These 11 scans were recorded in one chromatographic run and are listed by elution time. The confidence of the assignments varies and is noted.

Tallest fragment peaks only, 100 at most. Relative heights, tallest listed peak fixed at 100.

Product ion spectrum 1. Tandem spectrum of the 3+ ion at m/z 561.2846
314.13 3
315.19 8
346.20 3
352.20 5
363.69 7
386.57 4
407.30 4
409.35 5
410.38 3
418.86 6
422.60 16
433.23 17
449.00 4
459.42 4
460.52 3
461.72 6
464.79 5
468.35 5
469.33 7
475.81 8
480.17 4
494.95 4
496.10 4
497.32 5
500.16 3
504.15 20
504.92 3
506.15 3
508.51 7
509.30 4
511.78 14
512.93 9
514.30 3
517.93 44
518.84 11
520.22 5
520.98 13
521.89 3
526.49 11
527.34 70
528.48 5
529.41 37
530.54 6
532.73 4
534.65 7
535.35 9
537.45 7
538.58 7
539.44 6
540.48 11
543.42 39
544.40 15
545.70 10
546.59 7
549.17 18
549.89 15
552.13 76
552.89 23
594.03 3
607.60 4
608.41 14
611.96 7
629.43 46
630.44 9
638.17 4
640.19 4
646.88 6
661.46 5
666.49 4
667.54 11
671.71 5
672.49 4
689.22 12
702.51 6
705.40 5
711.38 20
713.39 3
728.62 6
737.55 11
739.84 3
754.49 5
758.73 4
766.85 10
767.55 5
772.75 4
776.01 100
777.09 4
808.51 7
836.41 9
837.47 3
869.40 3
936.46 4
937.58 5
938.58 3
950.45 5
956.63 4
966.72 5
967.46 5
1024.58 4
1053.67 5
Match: AHHIVAPSDNNK(+8.01)EEL - very strong, 99%
Formula: C65[13C]6H112N20[15N]2O25
Monoisotopic mass: 1680.8311 Da
Precursor mass error: +0.5 ppm
Matched intensity: 32%
Backbone bonds with an ion: 8 of 14
From protein: Thymidine kinase (tdk, P65230)
Location: 185-199
Explained peaks:
526.49	y4
754.49	y6
869.40	y7
527.34	y9^2+
737.55	y13^2+
346.20	b3
629.43	b6
711.38	b13^2+
776.01	b14^2+
517.93	b14^3+
766.85	b14-H2O^2+
630.44	b6 isotope

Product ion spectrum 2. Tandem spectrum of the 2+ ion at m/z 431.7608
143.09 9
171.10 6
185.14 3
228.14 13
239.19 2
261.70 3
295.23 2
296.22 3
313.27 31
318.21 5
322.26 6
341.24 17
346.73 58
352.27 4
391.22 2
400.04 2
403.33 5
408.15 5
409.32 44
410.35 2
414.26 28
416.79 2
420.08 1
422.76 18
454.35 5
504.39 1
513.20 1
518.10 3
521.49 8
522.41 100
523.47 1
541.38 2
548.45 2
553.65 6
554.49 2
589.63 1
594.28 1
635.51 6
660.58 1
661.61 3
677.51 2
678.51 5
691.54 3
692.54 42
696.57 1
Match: GLGIISHR(+10.01) - very strong, 99%
Formula: C31[13C]6H65N9[15N]4O10
Monoisotopic mass: 861.5060 Da
Precursor mass error: +1.2 ppm
Matched intensity: 73%
Backbone bonds with an ion: 7 of 7
From protein: N-acetylmuramoyl-L-alanine amidase domain protein (NWMN_2543, A0A0H3KJ61)
Location: 596-603
Explained peaks:
185.14	y1
322.26	y2
409.32	y3
522.41	y4
261.70	y4^2+
635.51	y5
692.54	y6
346.73	y6^2+
403.33	y7^2+
171.10	b2
228.14	b3
341.24	b4
454.35	b5
678.51	b7
143.09	a2
422.76	precursor-H2O^2+
410.35	y3 isotope

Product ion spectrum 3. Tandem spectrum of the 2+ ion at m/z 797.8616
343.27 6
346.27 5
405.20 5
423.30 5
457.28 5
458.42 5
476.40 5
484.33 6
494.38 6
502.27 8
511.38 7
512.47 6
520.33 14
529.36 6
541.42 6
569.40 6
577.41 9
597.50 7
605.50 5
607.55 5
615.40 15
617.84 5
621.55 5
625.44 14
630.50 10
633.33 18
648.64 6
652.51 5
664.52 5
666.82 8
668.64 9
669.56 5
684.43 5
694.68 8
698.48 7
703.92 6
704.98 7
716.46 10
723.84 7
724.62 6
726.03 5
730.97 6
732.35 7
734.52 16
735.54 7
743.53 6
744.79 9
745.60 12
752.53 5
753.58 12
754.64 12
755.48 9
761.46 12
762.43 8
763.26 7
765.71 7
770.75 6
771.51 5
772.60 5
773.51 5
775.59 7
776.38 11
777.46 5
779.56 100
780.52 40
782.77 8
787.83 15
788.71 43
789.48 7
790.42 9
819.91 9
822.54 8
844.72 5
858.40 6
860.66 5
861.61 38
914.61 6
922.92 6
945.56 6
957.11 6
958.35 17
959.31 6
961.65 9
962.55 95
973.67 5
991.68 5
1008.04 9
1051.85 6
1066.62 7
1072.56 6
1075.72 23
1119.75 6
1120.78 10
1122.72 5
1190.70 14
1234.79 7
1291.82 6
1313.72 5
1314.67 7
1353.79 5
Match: TSDTDITAC(+57.02)TWTSK(+8.01) - very strong, 99%
Formula: C59[13C]6H103N15[15N]2O27S
Monoisotopic mass: 1593.7072 Da
Precursor mass error: +0.9 ppm
Matched intensity: 36%
Backbone bonds with an ion: 10 of 13
From protein: Coproporphyrinogen III oxidase (hemY, A0A0H3K8Y5)
Location: 335-348
Explained peaks:
343.27	y3
630.50	y5
790.42	y6
861.61	y7
962.55	y8
1075.72	y9
1190.70	y10
1291.82	y11
405.20	b4
520.33	b5
633.33	b6
734.52	b7
1066.62	b10
1353.79	b12
511.38	y4-H2O
773.51	y6-NH3
945.56	y8-NH3
502.27	b5-H2O
615.40	b6-H2O
716.46	b7-H2O
605.50	a6
788.71	precursor-H2O^2+
735.54	b7 isotope

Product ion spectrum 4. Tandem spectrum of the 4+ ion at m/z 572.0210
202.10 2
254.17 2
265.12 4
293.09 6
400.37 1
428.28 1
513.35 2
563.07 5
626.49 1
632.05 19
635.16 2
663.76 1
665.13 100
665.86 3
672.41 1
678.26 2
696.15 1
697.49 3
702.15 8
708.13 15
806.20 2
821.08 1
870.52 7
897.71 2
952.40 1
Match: YEVGEGMEK(+8.01)R(+10.01)EENFADEVK(+8.01) - strong, 90%
Formula: C78[13C]18H147N17[15N]8O36S
Monoisotopic mass: 2284.0528 Da
Precursor mass error: +0.9 ppm
Matched intensity: 79%
Backbone bonds with an ion: 3 of 18
From protein: Elongation factor Ts (tsf, A6QGF7)
Location: 271-289
Explained peaks:
632.05	y16^3+
665.13	y17^3+
708.13	y18^3+
293.09	b2
702.15	y18-H2O^3+
265.12	a2

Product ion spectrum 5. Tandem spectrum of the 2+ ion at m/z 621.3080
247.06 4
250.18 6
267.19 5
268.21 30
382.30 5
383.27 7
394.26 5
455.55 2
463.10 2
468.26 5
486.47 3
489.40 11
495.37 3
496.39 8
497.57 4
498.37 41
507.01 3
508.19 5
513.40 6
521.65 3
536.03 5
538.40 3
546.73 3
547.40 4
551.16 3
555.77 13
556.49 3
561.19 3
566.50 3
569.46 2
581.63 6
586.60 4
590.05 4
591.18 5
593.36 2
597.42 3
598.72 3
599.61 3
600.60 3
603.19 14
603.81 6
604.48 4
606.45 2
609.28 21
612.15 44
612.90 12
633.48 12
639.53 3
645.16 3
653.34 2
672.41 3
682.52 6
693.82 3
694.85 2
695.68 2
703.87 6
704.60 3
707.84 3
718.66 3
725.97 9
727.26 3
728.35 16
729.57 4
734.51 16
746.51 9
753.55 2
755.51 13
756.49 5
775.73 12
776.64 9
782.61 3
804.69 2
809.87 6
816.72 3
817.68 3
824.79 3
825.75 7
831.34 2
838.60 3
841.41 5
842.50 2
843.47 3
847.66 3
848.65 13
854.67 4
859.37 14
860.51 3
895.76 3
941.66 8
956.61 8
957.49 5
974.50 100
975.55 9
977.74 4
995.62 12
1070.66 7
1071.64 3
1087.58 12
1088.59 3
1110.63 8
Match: MDFNTHLDLK(+8.01) - very strong, 99%
Formula: C48[13C]6H84N12[15N]2O17S
Monoisotopic mass: 1240.6002 Da
Precursor mass error: +1.0 ppm
Matched intensity: 56%
Backbone bonds with an ion: 9 of 9
From protein: Uncharacterized protein (NWMN_0632, A0A0H3K7D8)
Location: 30-39
Explained peaks:
268.21	y2
383.27	y3
496.39	y4
633.48	y5
734.51	y6
848.65	y7
995.62	y8
498.37	y8^2+
1110.63	y9
555.77	y9^2+
247.06	b2
394.26	b3
508.19	b4
609.28	b5
746.51	b6
859.37	b7
974.50	b8
1087.58	b9
489.40	y8-H2O^2+
728.35	b6-H2O
841.41	b7-H2O
612.15	precursor-H2O^2+
860.51	b7 isotope
975.55	b8 isotope
1088.59	b9 isotope

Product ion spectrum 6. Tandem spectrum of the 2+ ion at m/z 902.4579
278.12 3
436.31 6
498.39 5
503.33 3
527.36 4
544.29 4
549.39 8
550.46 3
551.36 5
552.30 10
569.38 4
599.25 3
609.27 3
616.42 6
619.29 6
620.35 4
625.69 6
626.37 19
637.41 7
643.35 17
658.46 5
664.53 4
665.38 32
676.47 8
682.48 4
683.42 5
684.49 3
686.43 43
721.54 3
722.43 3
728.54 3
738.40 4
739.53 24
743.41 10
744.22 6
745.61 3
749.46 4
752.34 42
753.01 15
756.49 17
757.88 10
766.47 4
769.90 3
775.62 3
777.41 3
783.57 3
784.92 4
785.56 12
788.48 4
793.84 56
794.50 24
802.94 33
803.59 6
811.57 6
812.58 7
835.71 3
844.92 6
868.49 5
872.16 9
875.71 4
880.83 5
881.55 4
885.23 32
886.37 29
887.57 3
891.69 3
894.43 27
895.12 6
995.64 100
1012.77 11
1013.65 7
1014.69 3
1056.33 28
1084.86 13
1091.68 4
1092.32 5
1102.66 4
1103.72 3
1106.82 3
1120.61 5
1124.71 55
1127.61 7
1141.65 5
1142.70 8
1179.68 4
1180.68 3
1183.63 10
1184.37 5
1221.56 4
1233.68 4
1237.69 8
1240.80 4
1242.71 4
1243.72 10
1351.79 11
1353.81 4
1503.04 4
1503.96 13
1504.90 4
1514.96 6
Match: VTTPYTEISENVSDIK(+8.01) - very weak, 30%
Explained peaks:
569.38	y5
683.42	y6
812.58	y7
1012.77	y9
1141.65	y10
1242.71	y11
752.34	y13^2+
551.36	y5-H2O
552.30	y5-NH3
665.38	y6-H2O
794.50	y7-H2O
881.55	y8-H2O
544.29	b5-H2O
894.43	precursor-NH3^2+
1013.65	y9 isotope

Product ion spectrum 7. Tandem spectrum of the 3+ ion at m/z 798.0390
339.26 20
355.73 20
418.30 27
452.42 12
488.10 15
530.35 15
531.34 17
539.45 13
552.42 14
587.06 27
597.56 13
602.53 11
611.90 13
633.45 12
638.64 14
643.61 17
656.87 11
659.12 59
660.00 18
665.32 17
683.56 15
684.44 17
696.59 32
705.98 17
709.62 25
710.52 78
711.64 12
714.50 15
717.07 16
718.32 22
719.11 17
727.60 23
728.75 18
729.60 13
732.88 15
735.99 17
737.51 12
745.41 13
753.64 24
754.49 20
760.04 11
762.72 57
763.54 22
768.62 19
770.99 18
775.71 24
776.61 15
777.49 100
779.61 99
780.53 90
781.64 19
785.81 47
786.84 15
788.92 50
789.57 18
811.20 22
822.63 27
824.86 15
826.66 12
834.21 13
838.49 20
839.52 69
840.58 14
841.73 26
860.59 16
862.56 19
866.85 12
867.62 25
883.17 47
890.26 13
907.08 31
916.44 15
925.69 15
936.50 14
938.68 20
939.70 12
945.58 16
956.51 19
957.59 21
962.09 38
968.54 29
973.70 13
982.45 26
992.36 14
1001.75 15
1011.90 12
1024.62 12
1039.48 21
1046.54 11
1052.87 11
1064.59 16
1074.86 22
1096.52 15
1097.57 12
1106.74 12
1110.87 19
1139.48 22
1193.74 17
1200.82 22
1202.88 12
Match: LSDVDEYNQEFNVEPGNSLSK(+8.01) - very strong, 99%
Formula: C96[13C]6H154N24[15N]2O40
Monoisotopic mass: 2391.0958 Da
Precursor mass error: -0.2 ppm
Matched intensity: 24%
Backbone bonds with an ion: 10 of 20
From protein: Pur operon repressor (purR, A0A0H3KB19)
Location: 252-272
Explained peaks:
710.52	y7
839.52	y8
938.68	y9
785.81	y14^2+
867.62	y15^2+
1096.52	y19^2+
530.35	b5
659.12	b6
936.50	b8
1064.59	b9
597.56	b10^2+
777.49	b13^2+
1046.54	b9-H2O
660.00	b6 isotope
711.64	y7 isotope
840.58	y8 isotope
939.70	y9 isotope

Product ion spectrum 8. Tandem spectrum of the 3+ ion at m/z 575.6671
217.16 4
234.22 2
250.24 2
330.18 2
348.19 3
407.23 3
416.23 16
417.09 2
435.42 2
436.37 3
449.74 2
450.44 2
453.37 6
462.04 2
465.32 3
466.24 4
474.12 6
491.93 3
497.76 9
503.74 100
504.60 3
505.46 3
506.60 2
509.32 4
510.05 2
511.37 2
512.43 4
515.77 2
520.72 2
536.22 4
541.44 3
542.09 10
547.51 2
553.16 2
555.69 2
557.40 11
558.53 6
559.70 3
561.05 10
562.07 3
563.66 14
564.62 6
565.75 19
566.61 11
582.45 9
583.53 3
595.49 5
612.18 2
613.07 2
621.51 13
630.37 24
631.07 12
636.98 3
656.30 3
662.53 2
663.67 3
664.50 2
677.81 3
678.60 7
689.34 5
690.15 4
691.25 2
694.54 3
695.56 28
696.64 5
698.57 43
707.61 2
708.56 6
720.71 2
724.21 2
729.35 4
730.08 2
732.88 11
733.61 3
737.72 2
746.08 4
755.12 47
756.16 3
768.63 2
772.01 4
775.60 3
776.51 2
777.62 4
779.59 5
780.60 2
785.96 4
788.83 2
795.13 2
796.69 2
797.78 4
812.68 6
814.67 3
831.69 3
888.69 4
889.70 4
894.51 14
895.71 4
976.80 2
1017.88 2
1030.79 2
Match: TDIK(+8.01)EIADK(+8.01)IEQGIK(+8.01) - very strong, 99%
Formula: C56[13C]18H129N13[15N]6O26
Monoisotopic mass: 1723.9782 Da
Precursor mass error: +0.7 ppm
Matched intensity: 58%
Backbone bonds with an ion: 11 of 14
From protein: ATP-dependent 6-phosphofructokinase (pfkA, A6QHN3)
Location: 198-212
Explained peaks:
453.37	y4
582.45	y5
695.56	y6
831.69	y7
416.23	y7^2+
565.75	y10^2+
630.37	y11^2+
698.57	y12^2+
755.12	y13^2+
503.74	y13^3+
542.09	y14^3+
217.16	b2
595.49	b5
708.56	b6
779.59	b7
894.51	b8
435.42	y4-H2O
621.51	y11-H2O^2+
563.66	b10-H2O^2+
583.53	y5 isotope
696.64	y6 isotope
780.60	b7 isotope
895.71	b8 isotope

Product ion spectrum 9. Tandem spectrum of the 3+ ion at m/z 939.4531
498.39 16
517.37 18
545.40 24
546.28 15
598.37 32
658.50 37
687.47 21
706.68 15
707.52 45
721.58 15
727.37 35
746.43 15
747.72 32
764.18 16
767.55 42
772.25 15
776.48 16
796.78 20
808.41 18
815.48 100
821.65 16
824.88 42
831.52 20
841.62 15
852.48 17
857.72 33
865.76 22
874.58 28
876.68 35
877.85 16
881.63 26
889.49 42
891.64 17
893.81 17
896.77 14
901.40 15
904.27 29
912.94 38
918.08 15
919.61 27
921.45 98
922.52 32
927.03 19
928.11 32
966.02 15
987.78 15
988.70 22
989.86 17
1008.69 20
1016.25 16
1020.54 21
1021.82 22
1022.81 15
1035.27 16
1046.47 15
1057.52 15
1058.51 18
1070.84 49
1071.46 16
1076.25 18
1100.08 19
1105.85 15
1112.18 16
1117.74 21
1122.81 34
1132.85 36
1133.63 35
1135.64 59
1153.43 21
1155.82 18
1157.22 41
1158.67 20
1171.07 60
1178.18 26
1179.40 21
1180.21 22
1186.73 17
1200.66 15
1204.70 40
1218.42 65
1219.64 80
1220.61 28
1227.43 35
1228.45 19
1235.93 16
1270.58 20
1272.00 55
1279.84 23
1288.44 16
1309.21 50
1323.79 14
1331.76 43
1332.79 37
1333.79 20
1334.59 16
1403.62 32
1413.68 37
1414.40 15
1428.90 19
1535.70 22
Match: AQYLADDNFHEVPVQSLIDDDYLK(+8.01) - very strong, 99%
Formula: C120[13C]6H186N28[15N]2O43
Monoisotopic mass: 2815.3432 Da
Precursor mass error: -2.0 ppm
Matched intensity: 18%
Backbone bonds with an ion: 10 of 23
From protein: Glutathione hydrolase proenzyme (NWMN_0147, A0A0H3K6F7)
Location: 306-329
Explained peaks:
776.48	y6
889.49	y7
545.40	y9^2+
1413.68	y12
707.52	y12^2+
821.65	y14^2+
1135.64	y19^2+
1171.07	y20^2+
1227.43	y21^2+
1309.21	y22^2+
1403.62	b12
1331.76	b23^2+
1020.54	y17^2+ or b9-H2O

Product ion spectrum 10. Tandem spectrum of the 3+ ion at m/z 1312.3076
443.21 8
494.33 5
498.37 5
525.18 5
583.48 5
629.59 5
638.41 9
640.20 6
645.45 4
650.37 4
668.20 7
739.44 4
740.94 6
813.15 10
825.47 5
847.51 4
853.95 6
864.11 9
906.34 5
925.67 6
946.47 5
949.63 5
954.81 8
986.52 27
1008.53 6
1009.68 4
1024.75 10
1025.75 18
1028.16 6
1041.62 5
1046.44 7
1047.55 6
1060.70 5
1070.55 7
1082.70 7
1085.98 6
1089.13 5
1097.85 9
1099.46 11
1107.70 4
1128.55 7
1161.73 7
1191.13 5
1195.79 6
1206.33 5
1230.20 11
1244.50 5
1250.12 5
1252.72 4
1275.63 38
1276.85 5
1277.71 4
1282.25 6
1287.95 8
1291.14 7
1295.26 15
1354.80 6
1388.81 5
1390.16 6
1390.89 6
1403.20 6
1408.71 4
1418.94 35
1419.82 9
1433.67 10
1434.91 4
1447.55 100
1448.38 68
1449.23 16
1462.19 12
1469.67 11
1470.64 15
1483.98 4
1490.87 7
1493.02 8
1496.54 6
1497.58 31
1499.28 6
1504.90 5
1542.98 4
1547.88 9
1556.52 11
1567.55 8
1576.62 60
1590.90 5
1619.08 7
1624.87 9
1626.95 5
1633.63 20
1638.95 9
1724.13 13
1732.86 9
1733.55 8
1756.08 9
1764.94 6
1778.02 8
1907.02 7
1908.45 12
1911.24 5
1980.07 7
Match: GVSVEAELGTVGGQEDDVVADGIIYADPK(+8.01)EC(+57.02)QELVEK(+8.01) - moderate, 75%
Explained peaks:
1275.63	y10
638.41	y10^2+
1624.87	y13
813.15	y13^2+
954.81	y16^2+
1390.16	y24^2+
1418.94	y25^2+
1161.73	y9-NH3
1024.75	b11-H2O or y8-H2O
1099.46	b12 or b23^2+
1447.55	y26^2+ or b29^2+

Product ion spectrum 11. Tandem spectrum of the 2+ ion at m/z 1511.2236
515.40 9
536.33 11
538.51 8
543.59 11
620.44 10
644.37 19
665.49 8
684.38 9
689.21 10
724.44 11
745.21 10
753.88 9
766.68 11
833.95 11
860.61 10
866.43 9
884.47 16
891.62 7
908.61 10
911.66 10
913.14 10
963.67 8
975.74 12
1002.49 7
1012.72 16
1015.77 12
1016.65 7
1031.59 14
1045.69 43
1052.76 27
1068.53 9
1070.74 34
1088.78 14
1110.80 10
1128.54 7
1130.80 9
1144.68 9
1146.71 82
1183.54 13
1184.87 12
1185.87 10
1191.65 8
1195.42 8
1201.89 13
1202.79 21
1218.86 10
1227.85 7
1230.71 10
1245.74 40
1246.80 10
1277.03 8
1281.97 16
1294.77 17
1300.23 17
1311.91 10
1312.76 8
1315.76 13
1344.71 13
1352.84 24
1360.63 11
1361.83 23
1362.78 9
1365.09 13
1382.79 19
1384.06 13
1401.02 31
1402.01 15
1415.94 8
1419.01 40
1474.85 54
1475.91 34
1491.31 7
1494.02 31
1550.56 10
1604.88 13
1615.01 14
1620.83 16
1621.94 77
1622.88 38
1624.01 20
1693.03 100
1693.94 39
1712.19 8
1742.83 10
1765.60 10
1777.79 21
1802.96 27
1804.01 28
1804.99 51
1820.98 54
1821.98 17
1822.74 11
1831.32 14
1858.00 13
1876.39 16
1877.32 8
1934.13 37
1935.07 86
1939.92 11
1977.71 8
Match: SVMGSGSLQQIIQAFNDVTGQDTTDWSK(+8.01) - very strong, 99%
Formula: C122[13C]6H201N33[15N]2O47S
Monoisotopic mass: 3020.4277 Da
Precursor mass error: +1.6 ppm
Matched intensity: 47%
Backbone bonds with an ion: 13 of 27
From protein: Haloacid dehalogenase-like hydrolase (NWMN_0517, A0A0H3K6G3)
Location: 57-84
Explained peaks:
543.59	y4
644.37	y5
860.61	y7
1045.69	y9
1146.71	y10
1245.74	y11
1474.85	y13
1621.94	y14
1693.03	y15
1820.98	y16
1934.13	y17
1352.84	y25^2+
975.74	b10
1088.78	b11
1201.89	b12
1401.02	b14
1227.85	y11-H2O
1604.88	y14-NH3
1802.96	y16-H2O
1070.74	b11-H2O
1184.87	b12-NH3
1311.91	b13-H2O
1185.87	b12-NH3 isotope
1246.80	y11 isotope
1402.01	b14 isotope
1475.91	y13 isotope
1622.88	y14 isotope
1693.94	y15 isotope
1821.98	y16 isotope

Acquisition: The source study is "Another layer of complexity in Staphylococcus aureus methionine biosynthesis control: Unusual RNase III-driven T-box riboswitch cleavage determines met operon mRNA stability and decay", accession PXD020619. The sample originates from Staphylococcus aureus subsp. aureus str. Newman. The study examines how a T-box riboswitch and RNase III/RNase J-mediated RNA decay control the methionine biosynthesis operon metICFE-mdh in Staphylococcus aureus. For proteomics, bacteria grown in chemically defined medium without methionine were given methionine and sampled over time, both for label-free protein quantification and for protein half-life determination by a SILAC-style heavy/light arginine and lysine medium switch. For digestion, trypsin was used. How were the ions fragmented? By CID. Fragments were measured at unit resolution, so match them within 0.5 m/z.